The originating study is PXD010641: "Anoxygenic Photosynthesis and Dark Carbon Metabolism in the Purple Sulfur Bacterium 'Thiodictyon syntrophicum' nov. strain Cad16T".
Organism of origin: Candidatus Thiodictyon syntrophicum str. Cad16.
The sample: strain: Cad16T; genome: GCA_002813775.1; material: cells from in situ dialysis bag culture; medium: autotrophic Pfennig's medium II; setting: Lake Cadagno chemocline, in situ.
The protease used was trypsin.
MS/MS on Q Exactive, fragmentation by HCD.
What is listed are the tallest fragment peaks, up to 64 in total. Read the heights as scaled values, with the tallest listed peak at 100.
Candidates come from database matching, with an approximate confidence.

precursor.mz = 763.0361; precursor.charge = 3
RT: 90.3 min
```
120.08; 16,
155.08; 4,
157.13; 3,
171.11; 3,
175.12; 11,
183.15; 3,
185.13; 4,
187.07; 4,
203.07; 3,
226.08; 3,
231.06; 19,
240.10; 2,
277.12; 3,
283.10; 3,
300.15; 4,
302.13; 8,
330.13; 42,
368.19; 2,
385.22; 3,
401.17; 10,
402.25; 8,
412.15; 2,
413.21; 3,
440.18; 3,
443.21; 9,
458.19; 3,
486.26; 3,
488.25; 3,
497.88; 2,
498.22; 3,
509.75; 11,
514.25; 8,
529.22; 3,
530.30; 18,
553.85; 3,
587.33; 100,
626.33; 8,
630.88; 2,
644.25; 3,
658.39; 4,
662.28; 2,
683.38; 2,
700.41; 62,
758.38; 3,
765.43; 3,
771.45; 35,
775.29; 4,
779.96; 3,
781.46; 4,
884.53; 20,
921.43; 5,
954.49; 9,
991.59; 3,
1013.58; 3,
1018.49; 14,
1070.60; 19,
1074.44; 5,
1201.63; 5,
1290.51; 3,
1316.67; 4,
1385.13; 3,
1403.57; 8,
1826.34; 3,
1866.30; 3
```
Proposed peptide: DDVLADGPSTDMGELALGQNLR (confident)
Theoretical neutral mass: 2286.0798 Da
Error: +2.9 ppm
Intensity explained: 74%
Bond coverage: 15 of 21
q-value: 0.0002
From protein: DNA-directed RNA polymerase subunit beta (rpoB, A0A2K8U4H5)
Protein positions: 808-829
Measured neutral mass: 2286.086 Da
Fragment assignments:
```
120.08; 16 [none],
155.08; 4 [GP internal],
157.13; 3 [LA-28 internal],
171.11; 3 [none],
175.12; 11 [y1],
183.15; 3 [none],
185.13; 4 [LA internal],
187.07; 4 [AD internal],
203.07; 3 [a2],
226.08; 3 [none],
231.06; 19 [b2],
240.10; 2 [none],
277.12; 3 [none],
283.10; 3 [none],
300.15; 4 [LAD internal],
302.13; 8 [a3],
330.13; 42 [b3],
368.19; 2 [none],
385.22; 3 [y3-17],
401.17; 10 [PSTD internal],
402.25; 8 [y3],
412.15; 2 [none],
413.21; 3 [LGQN internal],
440.18; 3 [none],
443.21; 9 [b4],
458.19; 3 [none],
486.26; 3 [a5],
488.25; 3 [none],
497.88; 2 [none],
498.22; 3 [none],
509.75; 11 [none],
514.25; 8 [b5],
529.22; 3 [none],
530.30; 18 [y4],
553.85; 3 [none],
587.33; 100 [y5],
626.33; 8 [none],
630.88; 2 [none],
644.25; 3 [none],
658.39; 4 [none],
662.28; 2 [none],
683.38; 2 [y6-17],
700.41; 62 [y6],
758.38; 3 [none],
765.43; 3 [none],
771.45; 35 [y7],
775.29; 4 [none],
779.96; 3 [none],
781.46; 4 [none],
884.53; 20 [y8],
921.43; 5 [none],
954.49; 9 [none],
991.59; 3 [none],
1013.58; 3 [y9],
1018.49; 14 [none],
1070.60; 19 [y10],
1074.44; 5 [none],
1201.63; 5 [y11],
1290.51; 3 [none],
1316.67; 4 [y12],
1385.13; 3 [none],
1403.57; 8 [b14],
1826.34; 3 [none],
1866.30; 3 [none]
```
Further peaks fit a co-eluting peptide: VALLNGGGVPIFEPGLDDM[Oxidation]VQK, charge 3, m/z 762.40; its peaks: b2 171.11, b9 781.46, y8 921.43, b11 991.59, y9 1018.49